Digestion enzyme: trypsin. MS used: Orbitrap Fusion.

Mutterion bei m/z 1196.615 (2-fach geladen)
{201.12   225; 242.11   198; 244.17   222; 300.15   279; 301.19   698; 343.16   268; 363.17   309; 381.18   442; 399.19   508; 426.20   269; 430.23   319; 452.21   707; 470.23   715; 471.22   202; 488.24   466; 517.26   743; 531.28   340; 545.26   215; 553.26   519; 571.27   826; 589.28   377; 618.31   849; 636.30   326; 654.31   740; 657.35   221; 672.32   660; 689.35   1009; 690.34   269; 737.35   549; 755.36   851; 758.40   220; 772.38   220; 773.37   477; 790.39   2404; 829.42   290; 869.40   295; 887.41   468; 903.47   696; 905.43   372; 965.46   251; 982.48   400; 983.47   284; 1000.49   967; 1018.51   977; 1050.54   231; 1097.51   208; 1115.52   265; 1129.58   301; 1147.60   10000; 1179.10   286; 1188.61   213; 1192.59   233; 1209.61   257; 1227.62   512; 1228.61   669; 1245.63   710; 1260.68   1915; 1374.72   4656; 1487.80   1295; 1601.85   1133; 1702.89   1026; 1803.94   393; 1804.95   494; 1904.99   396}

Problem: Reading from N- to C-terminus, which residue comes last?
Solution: Lysine, i.e. K.

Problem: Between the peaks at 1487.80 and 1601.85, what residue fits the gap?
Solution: The observed gap, 114.05, agrees with the residue mass of asparagine (N), 114.04.

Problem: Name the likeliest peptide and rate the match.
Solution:
1. EVSTATTTNINLPFITATSEGPK (0.99)

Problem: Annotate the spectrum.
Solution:
ion	m/z
y2	244.17
y3	301.19
y4	430.23
y5	517.26
y6	618.31
y7	689.35
y8	790.39
y9	903.47
y10	1050.54
y11	1147.60
y12	1260.68
y13	1374.72
y14	1487.80
y15	1601.85
y16	1702.89
y17	1803.94
y18	1904.99
b5	488.24
b6	589.28
b9	905.43
b10	1018.51
b12	1245.63
y8-H2O	772.38
y11-H2O	1129.58
b4-H2O	399.19
b5-H2O	470.23
b6-H2O	571.27
b7-H2O	672.32
b8-H2O	773.37
b9-H2O	887.41
b10-H2O	1000.49
b11-NH3	1115.52
b12-H2O	1227.62
b12-NH3	1228.61
a2	201.12
y17 M+1	1804.95

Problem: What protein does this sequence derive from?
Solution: Chaperone protein DnaK (dnaK, A0A3E2VLI7, Enterocloster citroniae), residues 243 to 265; the same sequence is also encoded elsewhere (other genes: 1).

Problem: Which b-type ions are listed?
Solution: b5, b6, b9, b10 and b12.